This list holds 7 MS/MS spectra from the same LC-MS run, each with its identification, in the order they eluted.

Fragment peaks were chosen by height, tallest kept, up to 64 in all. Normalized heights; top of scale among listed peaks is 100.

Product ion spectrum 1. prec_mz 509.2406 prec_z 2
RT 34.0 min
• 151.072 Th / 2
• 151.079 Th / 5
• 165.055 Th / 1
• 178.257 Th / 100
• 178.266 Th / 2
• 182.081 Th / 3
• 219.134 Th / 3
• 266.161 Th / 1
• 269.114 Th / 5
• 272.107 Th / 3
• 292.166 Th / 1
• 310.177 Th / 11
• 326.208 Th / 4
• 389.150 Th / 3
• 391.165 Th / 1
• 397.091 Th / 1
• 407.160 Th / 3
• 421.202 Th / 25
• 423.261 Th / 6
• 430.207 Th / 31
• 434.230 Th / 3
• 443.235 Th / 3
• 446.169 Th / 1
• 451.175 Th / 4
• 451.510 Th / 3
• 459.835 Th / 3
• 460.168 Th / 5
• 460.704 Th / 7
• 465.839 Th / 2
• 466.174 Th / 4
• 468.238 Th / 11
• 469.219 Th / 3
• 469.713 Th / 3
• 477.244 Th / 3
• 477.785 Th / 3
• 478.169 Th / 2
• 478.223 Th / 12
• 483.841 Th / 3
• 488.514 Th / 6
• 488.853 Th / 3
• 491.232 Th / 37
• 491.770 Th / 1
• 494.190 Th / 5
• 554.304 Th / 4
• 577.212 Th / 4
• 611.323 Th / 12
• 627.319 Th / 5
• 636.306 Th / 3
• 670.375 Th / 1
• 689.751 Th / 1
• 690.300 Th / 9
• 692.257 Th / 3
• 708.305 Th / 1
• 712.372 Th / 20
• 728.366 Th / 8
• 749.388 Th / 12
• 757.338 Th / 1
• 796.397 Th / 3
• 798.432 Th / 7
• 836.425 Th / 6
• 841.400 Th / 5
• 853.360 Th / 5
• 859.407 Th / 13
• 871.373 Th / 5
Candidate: GTM(ox)TGMLYK
Match probability: 99%
PTMs: oxidation on M3 | Elemental formula: C43H72N10O14S2 | Calculated monoisotopic mass: 1016.4671 Da | Bonds covered: 7 of 8
Peak labels:
• 151.072 Th / 2 = ?
• 151.079 Th / 5 = ?
• 165.055 Th / 1 = ?
• 178.257 Th / 100 = ?
• 178.266 Th / 2 = ?
• 182.081 Th / 3 = ?
• 219.134 Th / 3 = ?
• 266.161 Th / 1 = ?
• 269.114 Th / 5 = ?
• 272.107 Th / 3 = ?
• 292.166 Th / 1 = y2-H2O
• 310.177 Th / 11 = y2
• 326.208 Th / 4 = ?
• 389.150 Th / 3 = b4-H2O
• 391.165 Th / 1 = ?
• 397.091 Th / 1 = ?
• 407.160 Th / 3 = b4
• 421.202 Th / 25 = y7-H2O^2
• 423.261 Th / 6 = y3
• 430.207 Th / 31 = y7^2
• 434.230 Th / 3 = ?
• 443.235 Th / 3 = ?
• 446.169 Th / 1 = b5-H2O
• 451.175 Th / 4 = ?
• 451.510 Th / 3 = ?
• 459.835 Th / 3 = ?
• 460.168 Th / 5 = ?
• 460.704 Th / 7 = ?
• 465.839 Th / 2 = ?
• 466.174 Th / 4 = ?
• 468.238 Th / 11 = ?
• 469.219 Th / 3 = ?
• 469.713 Th / 3 = ?
• 477.244 Th / 3 = precursor-CH4SO^2
• 477.785 Th / 3 = ?
• 478.169 Th / 2 = ?
• 478.223 Th / 12 = ?
• 483.841 Th / 3 = ?
• 488.514 Th / 6 = ?
• 488.853 Th / 3 = ?
• 491.232 Th / 37 = ?
• 491.770 Th / 1 = ?
• 494.190 Th / 5 = ?
• 554.304 Th / 4 = y4
• 577.212 Th / 4 = b6-H2O
• 611.323 Th / 12 = y5
• 627.319 Th / 5 = ?
• 636.306 Th / 3 = ?
• 670.375 Th / 1 = ?
• 689.751 Th / 1 = ?
• 690.300 Th / 9 = b7-H2O
• 692.257 Th / 3 = ?
• 708.305 Th / 1 = b7
• 712.372 Th / 20 = y6
• 728.366 Th / 8 = ?
• 749.388 Th / 12 = ?
• 757.338 Th / 1 = ?
• 796.397 Th / 3 = ?
• 798.432 Th / 7 = ?
• 836.425 Th / 6 = ?
• 841.400 Th / 5 = y7-H2O
• 853.360 Th / 5 = b8-H2O
• 859.407 Th / 13 = y7
• 871.373 Th / 5 = b8

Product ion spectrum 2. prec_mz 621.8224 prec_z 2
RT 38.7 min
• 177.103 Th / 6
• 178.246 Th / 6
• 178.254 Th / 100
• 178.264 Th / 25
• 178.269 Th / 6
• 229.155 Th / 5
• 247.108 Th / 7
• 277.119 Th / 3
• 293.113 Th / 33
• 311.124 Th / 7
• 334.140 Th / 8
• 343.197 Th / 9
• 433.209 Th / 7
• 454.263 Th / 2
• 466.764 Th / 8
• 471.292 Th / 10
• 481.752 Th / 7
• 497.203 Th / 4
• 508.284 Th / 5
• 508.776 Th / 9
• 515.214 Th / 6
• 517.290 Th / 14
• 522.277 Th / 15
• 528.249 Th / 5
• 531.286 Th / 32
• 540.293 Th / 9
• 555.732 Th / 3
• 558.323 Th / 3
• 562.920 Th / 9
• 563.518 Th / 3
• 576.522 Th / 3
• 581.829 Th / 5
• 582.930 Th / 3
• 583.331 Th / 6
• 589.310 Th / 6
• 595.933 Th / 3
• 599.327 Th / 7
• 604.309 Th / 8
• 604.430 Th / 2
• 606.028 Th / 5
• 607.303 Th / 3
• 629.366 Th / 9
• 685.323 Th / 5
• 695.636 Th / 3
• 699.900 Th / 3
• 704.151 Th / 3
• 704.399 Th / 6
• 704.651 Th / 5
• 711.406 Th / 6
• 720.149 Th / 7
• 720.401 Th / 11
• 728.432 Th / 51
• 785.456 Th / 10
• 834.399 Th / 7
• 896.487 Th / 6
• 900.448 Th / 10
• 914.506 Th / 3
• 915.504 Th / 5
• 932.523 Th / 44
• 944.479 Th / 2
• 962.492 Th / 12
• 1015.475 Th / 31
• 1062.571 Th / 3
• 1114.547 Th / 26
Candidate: KVDKSAVGFEY
Match probability: 99%
PTMs: none | Elemental formula: C57H87N13O18 | Calculated monoisotopic mass: 1241.6292 Da | Bonds covered: 10 of 10
Peak labels:
• 177.103 Th / 6 = ?
• 178.246 Th / 6 = ?
• 178.254 Th / 100 = ?
• 178.264 Th / 25 = ?
• 178.269 Th / 6 = ?
• 229.155 Th / 5 = ?
• 247.108 Th / 7 = ?
• 277.119 Th / 3 = int(FE)
• 293.113 Th / 33 = y2-H2O
• 311.124 Th / 7 = y2
• 334.140 Th / 8 = int(GFE)
• 343.197 Th / 9 = b3
• 433.209 Th / 7 = int(VGFE)
• 454.263 Th / 2 = b4-NH3
• 466.764 Th / 8 = b9^2
• 471.292 Th / 10 = b4
• 481.752 Th / 7 = ?
• 497.203 Th / 4 = y4-H2O
• 508.284 Th / 5 = ?
• 508.776 Th / 9 = ?
• 515.214 Th / 6 = y4
• 517.290 Th / 14 = ?
• 522.277 Th / 15 = b10-H2O^2
• 528.249 Th / 5 = ?
• 531.286 Th / 32 = b10^2
• 540.293 Th / 9 = ?
• 555.732 Th / 3 = ?
• 558.323 Th / 3 = b5
• 562.920 Th / 9 = ?
• 563.518 Th / 3 = ?
• 576.522 Th / 3 = ?
• 581.829 Th / 5 = ?
• 582.930 Th / 3 = ?
• 583.331 Th / 6 = ?
• 589.310 Th / 6 = ?
• 595.933 Th / 3 = ?
• 599.327 Th / 7 = ?
• 604.309 Th / 8 = ?
• 604.430 Th / 2 = ?
• 606.028 Th / 5 = ?
• 607.303 Th / 3 = ?
• 629.366 Th / 9 = b6
• 685.323 Th / 5 = y6
• 695.636 Th / 3 = ?
• 699.900 Th / 3 = ?
• 704.151 Th / 3 = ?
• 704.399 Th / 6 = ?
• 704.651 Th / 5 = ?
• 711.406 Th / 6 = b7-NH3
• 720.149 Th / 7 = ?
• 720.401 Th / 11 = ?
• 728.432 Th / 51 = b7
• 785.456 Th / 10 = b8
• 834.399 Th / 7 = ?
• 896.487 Th / 6 = ?
• 900.448 Th / 10 = y8
• 914.506 Th / 3 = b9-H2O
• 915.504 Th / 5 = b9-NH3
• 932.523 Th / 44 = b9
• 944.479 Th / 2 = ?
• 962.492 Th / 12 = ?
• 1015.475 Th / 31 = y9
• 1062.571 Th / 3 = ?
• 1114.547 Th / 26 = y10

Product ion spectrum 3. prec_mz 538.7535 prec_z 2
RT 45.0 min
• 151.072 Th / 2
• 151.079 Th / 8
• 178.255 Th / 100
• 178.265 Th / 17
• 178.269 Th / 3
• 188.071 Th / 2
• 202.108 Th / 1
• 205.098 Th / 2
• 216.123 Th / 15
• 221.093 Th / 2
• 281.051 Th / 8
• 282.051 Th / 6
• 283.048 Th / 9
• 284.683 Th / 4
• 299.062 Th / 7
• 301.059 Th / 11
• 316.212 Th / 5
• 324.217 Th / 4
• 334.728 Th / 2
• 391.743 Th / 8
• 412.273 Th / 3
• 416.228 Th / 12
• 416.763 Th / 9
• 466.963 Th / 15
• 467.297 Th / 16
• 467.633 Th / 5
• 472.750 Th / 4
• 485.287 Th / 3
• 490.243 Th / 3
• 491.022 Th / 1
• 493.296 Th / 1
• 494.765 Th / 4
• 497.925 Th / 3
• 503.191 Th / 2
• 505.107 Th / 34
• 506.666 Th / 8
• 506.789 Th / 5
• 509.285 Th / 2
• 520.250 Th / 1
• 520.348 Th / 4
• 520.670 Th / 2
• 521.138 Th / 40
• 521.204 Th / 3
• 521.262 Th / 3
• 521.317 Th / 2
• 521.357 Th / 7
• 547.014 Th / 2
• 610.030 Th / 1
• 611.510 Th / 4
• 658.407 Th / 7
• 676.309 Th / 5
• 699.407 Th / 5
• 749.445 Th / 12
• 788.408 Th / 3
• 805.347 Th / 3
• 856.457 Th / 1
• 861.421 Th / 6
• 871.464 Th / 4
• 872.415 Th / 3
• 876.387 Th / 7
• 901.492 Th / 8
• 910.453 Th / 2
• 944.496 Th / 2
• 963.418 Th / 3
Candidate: ISAEDAERW
Match probability: 90%
PTMs: none | Elemental formula: C46H69N13O17 | Calculated monoisotopic mass: 1075.4934 Da | Bonds covered: 6 of 8
Peak labels:
• 151.072 Th / 2 = ?
• 151.079 Th / 8 = ?
• 178.255 Th / 100 = ?
• 178.265 Th / 17 = ?
• 178.269 Th / 3 = ?
• 188.071 Th / 2 = ?
• 202.108 Th / 1 = ?
• 205.098 Th / 2 = y1
• 216.123 Th / 15 = ?
• 221.093 Th / 2 = ?
• 281.051 Th / 8 = ?
• 282.051 Th / 6 = ?
• 283.048 Th / 9 = ?
• 284.683 Th / 4 = ?
• 299.062 Th / 7 = ?
• 301.059 Th / 11 = ?
• 316.212 Th / 5 = ?
• 324.217 Th / 4 = ?
• 334.728 Th / 2 = ?
• 391.743 Th / 8 = ?
• 412.273 Th / 3 = ?
• 416.228 Th / 12 = ?
• 416.763 Th / 9 = ?
• 466.963 Th / 15 = ?
• 467.297 Th / 16 = ?
• 467.633 Th / 5 = ?
• 472.750 Th / 4 = ?
• 485.287 Th / 3 = ?
• 490.243 Th / 3 = y3
• 491.022 Th / 1 = ?
• 493.296 Th / 1 = ?
• 494.765 Th / 4 = ?
• 497.925 Th / 3 = ?
• 503.191 Th / 2 = ?
• 505.107 Th / 34 = ?
• 506.666 Th / 8 = ?
• 506.789 Th / 5 = ?
• 509.285 Th / 2 = ?
• 520.250 Th / 1 = ?
• 520.348 Th / 4 = ?
• 520.670 Th / 2 = ?
• 521.138 Th / 40 = ?
• 521.204 Th / 3 = ?
• 521.262 Th / 3 = ?
• 521.317 Th / 2 = ?
• 521.357 Th / 7 = ?
• 547.014 Th / 2 = ?
• 610.030 Th / 1 = ?
• 611.510 Th / 4 = ?
• 658.407 Th / 7 = ?
• 676.309 Th / 5 = y5
• 699.407 Th / 5 = ?
• 749.445 Th / 12 = ?
• 788.408 Th / 3 = ?
• 805.347 Th / 3 = y6
• 856.457 Th / 1 = ?
• 861.421 Th / 6 = ?
• 871.464 Th / 4 = ?
• 872.415 Th / 3 = b8
• 876.387 Th / 7 = y7
• 901.492 Th / 8 = ?
• 910.453 Th / 2 = ?
• 944.496 Th / 2 = ?
• 963.418 Th / 3 = y8

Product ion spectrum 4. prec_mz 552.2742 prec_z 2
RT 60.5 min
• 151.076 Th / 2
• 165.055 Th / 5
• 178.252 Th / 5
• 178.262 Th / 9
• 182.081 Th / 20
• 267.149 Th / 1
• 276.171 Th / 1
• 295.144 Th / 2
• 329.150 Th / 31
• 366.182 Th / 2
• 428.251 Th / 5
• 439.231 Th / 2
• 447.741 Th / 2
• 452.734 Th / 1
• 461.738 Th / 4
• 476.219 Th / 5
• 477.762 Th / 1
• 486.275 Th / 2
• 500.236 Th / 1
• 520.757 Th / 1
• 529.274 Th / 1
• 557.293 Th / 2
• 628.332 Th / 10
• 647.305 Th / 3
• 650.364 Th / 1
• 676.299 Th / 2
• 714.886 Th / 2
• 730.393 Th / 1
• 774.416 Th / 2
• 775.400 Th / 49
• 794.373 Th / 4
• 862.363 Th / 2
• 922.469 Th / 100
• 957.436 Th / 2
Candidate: KLGEEAFFY
Match probability: 99%
PTMs: none | Elemental formula: C54H74N10O15 | Calculated monoisotopic mass: 1102.5335 Da | Bonds covered: 6 of 8
Peak labels:
• 151.076 Th / 2 = ?
• 165.055 Th / 5 = ?
• 178.252 Th / 5 = ?
• 178.262 Th / 9 = ?
• 182.081 Th / 20 = y1
• 267.149 Th / 1 = int(FF-CO)
• 276.171 Th / 1 = ?
• 295.144 Th / 2 = int(FF)
• 329.150 Th / 31 = y2
• 366.182 Th / 2 = int(AFF)
• 428.251 Th / 5 = b4
• 439.231 Th / 2 = ?
• 447.741 Th / 2 = ?
• 452.734 Th / 1 = b8-H2O^2
• 461.738 Th / 4 = b8^2
• 476.219 Th / 5 = y3
• 477.762 Th / 1 = ?
• 486.275 Th / 2 = ?
• 500.236 Th / 1 = ?
• 520.757 Th / 1 = ?
• 529.274 Th / 1 = ?
• 557.293 Th / 2 = b5
• 628.332 Th / 10 = b6
• 647.305 Th / 3 = ?
• 650.364 Th / 1 = ?
• 676.299 Th / 2 = y5
• 714.886 Th / 2 = ?
• 730.393 Th / 1 = ?
• 774.416 Th / 2 = ?
• 775.400 Th / 49 = b7
• 794.373 Th / 4 = ?
• 862.363 Th / 2 = y7
• 922.469 Th / 100 = b8
• 957.436 Th / 2 = y8-H2O

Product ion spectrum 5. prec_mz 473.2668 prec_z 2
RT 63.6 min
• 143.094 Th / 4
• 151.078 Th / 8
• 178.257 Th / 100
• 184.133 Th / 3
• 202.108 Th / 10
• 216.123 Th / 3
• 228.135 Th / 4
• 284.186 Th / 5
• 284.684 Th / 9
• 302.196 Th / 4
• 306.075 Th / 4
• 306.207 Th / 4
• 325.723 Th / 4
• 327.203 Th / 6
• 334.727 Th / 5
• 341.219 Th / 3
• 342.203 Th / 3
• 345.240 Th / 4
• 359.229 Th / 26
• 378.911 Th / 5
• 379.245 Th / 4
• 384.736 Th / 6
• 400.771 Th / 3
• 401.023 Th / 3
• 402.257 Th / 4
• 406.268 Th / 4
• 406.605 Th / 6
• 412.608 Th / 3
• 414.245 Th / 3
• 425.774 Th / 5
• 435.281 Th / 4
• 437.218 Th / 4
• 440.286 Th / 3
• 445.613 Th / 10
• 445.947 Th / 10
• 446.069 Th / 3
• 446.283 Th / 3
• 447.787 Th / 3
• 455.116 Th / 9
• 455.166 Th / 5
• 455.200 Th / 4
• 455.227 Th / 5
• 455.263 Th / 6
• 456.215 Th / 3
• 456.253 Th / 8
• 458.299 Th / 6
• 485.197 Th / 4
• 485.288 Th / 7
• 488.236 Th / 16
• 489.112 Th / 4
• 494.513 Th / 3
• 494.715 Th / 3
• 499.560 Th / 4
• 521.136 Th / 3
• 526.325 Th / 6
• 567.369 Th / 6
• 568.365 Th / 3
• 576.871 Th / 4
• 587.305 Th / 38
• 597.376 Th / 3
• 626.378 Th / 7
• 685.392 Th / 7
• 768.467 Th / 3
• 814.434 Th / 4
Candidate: SSDVVVQVL
Match probability: 90%
PTMs: none | Elemental formula: C41H72N10O15 | Calculated monoisotopic mass: 944.5179 Da | Bonds covered: 3 of 8
Peak labels:
• 143.094 Th / 4 = ?
• 151.078 Th / 8 = ?
• 178.257 Th / 100 = ?
• 184.133 Th / 3 = ?
• 202.108 Th / 10 = ?
• 216.123 Th / 3 = ?
• 228.135 Th / 4 = ?
• 284.186 Th / 5 = ?
• 284.684 Th / 9 = ?
• 302.196 Th / 4 = ?
• 306.075 Th / 4 = ?
• 306.207 Th / 4 = ?
• 325.723 Th / 4 = ?
• 327.203 Th / 6 = int(VVQ)
• 334.727 Th / 5 = ?
• 341.219 Th / 3 = y3-H2O
• 342.203 Th / 3 = y3-NH3
• 345.240 Th / 4 = ?
• 359.229 Th / 26 = y3
• 378.911 Th / 5 = ?
• 379.245 Th / 4 = ?
• 384.736 Th / 6 = ?
• 400.771 Th / 3 = ?
• 401.023 Th / 3 = ?
• 402.257 Th / 4 = ?
• 406.268 Th / 4 = ?
• 406.605 Th / 6 = ?
• 412.608 Th / 3 = ?
• 414.245 Th / 3 = ?
• 425.774 Th / 5 = ?
• 435.281 Th / 4 = ?
• 437.218 Th / 4 = ?
• 440.286 Th / 3 = y4-H2O
• 445.613 Th / 10 = ?
• 445.947 Th / 10 = ?
• 446.069 Th / 3 = ?
• 446.283 Th / 3 = ?
• 447.787 Th / 3 = ?
• 455.116 Th / 9 = ?
• 455.166 Th / 5 = ?
• 455.200 Th / 4 = ?
• 455.227 Th / 5 = ?
• 455.263 Th / 6 = ?
• 456.215 Th / 3 = ?
• 456.253 Th / 8 = ?
• 458.299 Th / 6 = y4
• 485.197 Th / 4 = ?
• 485.288 Th / 7 = ?
• 488.236 Th / 16 = b5
• 489.112 Th / 4 = ?
• 494.513 Th / 3 = ?
• 494.715 Th / 3 = ?
• 499.560 Th / 4 = ?
• 521.136 Th / 3 = ?
• 526.325 Th / 6 = ?
• 567.369 Th / 6 = ?
• 568.365 Th / 3 = ?
• 576.871 Th / 4 = ?
• 587.305 Th / 38 = b6
• 597.376 Th / 3 = ?
• 626.378 Th / 7 = ?
• 685.392 Th / 7 = ?
• 768.467 Th / 3 = ?
• 814.434 Th / 4 = b8

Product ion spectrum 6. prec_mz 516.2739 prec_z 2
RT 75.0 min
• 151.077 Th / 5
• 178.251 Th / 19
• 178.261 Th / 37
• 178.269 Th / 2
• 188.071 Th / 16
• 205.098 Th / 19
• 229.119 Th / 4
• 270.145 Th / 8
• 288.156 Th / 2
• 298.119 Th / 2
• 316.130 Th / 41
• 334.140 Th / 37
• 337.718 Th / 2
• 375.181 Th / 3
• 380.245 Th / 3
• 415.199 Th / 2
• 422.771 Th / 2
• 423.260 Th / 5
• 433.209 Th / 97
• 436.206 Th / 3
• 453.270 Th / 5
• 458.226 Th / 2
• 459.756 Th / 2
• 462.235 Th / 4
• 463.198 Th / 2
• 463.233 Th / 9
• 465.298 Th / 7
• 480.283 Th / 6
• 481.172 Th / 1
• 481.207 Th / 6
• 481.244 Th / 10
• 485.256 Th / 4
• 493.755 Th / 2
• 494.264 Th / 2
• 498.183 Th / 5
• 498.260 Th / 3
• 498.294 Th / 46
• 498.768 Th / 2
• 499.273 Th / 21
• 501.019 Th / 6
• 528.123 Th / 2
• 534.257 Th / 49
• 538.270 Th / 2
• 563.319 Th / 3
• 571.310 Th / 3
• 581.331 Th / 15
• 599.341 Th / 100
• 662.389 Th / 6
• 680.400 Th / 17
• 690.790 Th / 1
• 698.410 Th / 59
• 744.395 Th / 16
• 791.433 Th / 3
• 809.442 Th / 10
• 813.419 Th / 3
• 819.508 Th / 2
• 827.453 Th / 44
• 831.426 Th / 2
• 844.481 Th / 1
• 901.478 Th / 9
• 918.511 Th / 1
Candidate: VTSPLTVEW
Match probability: 99%
PTMs: none | Elemental formula: C48H74N10O15 | Calculated monoisotopic mass: 1030.5335 Da | Bonds covered: 6 of 8
Peak labels:
• 151.077 Th / 5 = ?
• 178.251 Th / 19 = ?
• 178.261 Th / 37 = ?
• 178.269 Th / 2 = ?
• 188.071 Th / 16 = ?
• 205.098 Th / 19 = y1
• 229.119 Th / 4 = int(VE)
• 270.145 Th / 8 = b3-H2O
• 288.156 Th / 2 = b3
• 298.119 Th / 2 = ?
• 316.130 Th / 41 = y2-H2O
• 334.140 Th / 37 = y2
• 337.718 Th / 2 = ?
• 375.181 Th / 3 = ?
• 380.245 Th / 3 = ?
• 415.199 Th / 2 = y3-H2O
• 422.771 Th / 2 = ?
• 423.260 Th / 5 = ?
• 433.209 Th / 97 = y3
• 436.206 Th / 3 = ?
• 453.270 Th / 5 = ?
• 458.226 Th / 2 = ?
• 459.756 Th / 2 = ?
• 462.235 Th / 4 = ?
• 463.198 Th / 2 = ?
• 463.233 Th / 9 = ?
• 465.298 Th / 7 = ?
• 480.283 Th / 6 = b5-H2O
• 481.172 Th / 1 = ?
• 481.207 Th / 6 = ?
• 481.244 Th / 10 = ?
• 485.256 Th / 4 = ?
• 493.755 Th / 2 = ?
• 494.264 Th / 2 = ?
• 498.183 Th / 5 = ?
• 498.260 Th / 3 = ?
• 498.294 Th / 46 = b5
• 498.768 Th / 2 = ?
• 499.273 Th / 21 = ?
• 501.019 Th / 6 = ?
• 528.123 Th / 2 = ?
• 534.257 Th / 49 = y4
• 538.270 Th / 2 = ?
• 563.319 Th / 3 = ?
• 571.310 Th / 3 = ?
• 581.331 Th / 15 = b6-H2O
• 599.341 Th / 100 = b6
• 662.389 Th / 6 = ?
• 680.400 Th / 17 = b7-H2O
• 690.790 Th / 1 = ?
• 698.410 Th / 59 = b7
• 744.395 Th / 16 = y6
• 791.433 Th / 3 = ?
• 809.442 Th / 10 = b8-H2O
• 813.419 Th / 3 = y7-H2O
• 819.508 Th / 2 = ?
• 827.453 Th / 44 = b8
• 831.426 Th / 2 = y7
• 844.481 Th / 1 = ?
• 901.478 Th / 9 = ?
• 918.511 Th / 1 = ?

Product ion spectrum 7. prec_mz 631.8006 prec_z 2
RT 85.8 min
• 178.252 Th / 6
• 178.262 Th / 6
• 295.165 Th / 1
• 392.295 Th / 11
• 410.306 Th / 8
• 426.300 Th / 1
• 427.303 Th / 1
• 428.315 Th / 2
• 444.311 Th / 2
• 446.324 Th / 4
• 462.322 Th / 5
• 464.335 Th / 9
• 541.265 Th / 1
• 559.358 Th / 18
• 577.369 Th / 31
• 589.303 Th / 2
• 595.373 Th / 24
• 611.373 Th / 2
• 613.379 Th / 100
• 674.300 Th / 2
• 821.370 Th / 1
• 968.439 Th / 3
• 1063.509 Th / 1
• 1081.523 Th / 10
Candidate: VLDSDGSFFLY
Match probability: 90%
PTMs: none | Elemental formula: C60H83N11O19 | Calculated monoisotopic mass: 1261.5867 Da | Bonds covered: 4 of 10
Peak labels:
• 178.252 Th / 6 = ?
• 178.262 Th / 6 = ?
• 295.165 Th / 1 = y2
• 392.295 Th / 11 = ?
• 410.306 Th / 8 = ?
• 426.300 Th / 1 = ?
• 427.303 Th / 1 = ?
• 428.315 Th / 2 = ?
• 444.311 Th / 2 = ?
• 446.324 Th / 4 = ?
• 462.322 Th / 5 = ?
• 464.335 Th / 9 = ?
• 541.265 Th / 1 = ?
• 559.358 Th / 18 = ?
• 577.369 Th / 31 = ?
• 589.303 Th / 2 = y4
• 595.373 Th / 24 = ?
• 611.373 Th / 2 = ?
• 613.379 Th / 100 = ?
• 674.300 Th / 2 = b7
• 821.370 Th / 1 = b8
• 968.439 Th / 3 = b9
• 1063.509 Th / 1 = b10-H2O
• 1081.523 Th / 10 = b10

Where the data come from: organism=Homo sapiens. Recorded for this sample: material: brain tumor tissue; clinical group: medulloblastoma; extract: HLA class I immunoprecipitation (W6/32). No digest: the peptides were measured without adding a protease. Instrument: Orbitrap Fusion Lumos, CID.